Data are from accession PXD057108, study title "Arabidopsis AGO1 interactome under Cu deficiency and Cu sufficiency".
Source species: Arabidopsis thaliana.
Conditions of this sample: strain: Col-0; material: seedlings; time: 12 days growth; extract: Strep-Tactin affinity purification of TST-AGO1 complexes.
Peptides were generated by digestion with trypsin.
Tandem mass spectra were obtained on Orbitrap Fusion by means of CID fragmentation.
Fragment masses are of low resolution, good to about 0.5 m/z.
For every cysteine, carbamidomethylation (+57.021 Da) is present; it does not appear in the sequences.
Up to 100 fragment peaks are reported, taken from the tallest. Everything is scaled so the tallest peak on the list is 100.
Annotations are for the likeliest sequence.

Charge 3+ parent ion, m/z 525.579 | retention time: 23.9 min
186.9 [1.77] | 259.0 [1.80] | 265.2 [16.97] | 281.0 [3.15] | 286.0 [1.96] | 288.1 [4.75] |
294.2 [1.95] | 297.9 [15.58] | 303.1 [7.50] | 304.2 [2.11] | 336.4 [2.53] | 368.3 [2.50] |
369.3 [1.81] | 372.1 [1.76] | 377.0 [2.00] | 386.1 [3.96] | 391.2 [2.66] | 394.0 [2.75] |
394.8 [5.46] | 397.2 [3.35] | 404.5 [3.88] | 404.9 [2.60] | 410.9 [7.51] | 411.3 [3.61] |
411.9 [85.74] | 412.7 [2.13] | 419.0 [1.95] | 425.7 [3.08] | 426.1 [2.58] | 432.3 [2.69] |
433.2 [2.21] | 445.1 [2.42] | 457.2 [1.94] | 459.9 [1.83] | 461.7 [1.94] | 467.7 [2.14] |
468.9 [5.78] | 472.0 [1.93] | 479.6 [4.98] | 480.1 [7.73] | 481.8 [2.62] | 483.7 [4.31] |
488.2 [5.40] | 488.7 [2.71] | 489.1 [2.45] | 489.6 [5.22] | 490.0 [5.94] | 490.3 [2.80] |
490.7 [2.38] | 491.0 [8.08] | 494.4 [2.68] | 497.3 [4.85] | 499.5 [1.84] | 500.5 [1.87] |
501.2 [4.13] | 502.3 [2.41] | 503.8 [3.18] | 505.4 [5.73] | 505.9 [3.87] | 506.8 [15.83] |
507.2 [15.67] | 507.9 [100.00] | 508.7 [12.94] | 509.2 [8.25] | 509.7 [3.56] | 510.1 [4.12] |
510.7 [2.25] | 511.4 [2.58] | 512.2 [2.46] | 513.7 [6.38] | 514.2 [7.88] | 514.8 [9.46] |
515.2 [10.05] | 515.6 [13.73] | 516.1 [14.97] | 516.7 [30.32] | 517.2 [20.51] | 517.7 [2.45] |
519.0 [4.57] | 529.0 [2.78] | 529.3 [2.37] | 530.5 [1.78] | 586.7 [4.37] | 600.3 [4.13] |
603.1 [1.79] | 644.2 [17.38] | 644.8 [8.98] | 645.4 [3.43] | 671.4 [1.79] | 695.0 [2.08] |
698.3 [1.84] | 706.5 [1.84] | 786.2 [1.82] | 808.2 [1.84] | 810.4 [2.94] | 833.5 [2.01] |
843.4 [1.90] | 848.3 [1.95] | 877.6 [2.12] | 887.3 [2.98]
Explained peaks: y(2)+ +QR 303.1 | y(3)+ +E 432.3 | y(4)++ +P 265.2 | y(5)+ +A 600.3 | y(12)++ 644.8 | b(2)+ +WT 288.1 | b(4)+ +DS 490.3 | y(9)++ or b(10)-H2O++ 514.8
Match: WTDSGNKDAAPEQR (highly likely, 90%)
Formula: C65H99N21O25; Matched intensity: 9%; Cleavages seen: 6 of 13; Precursor neutral mass: 1573.715 Da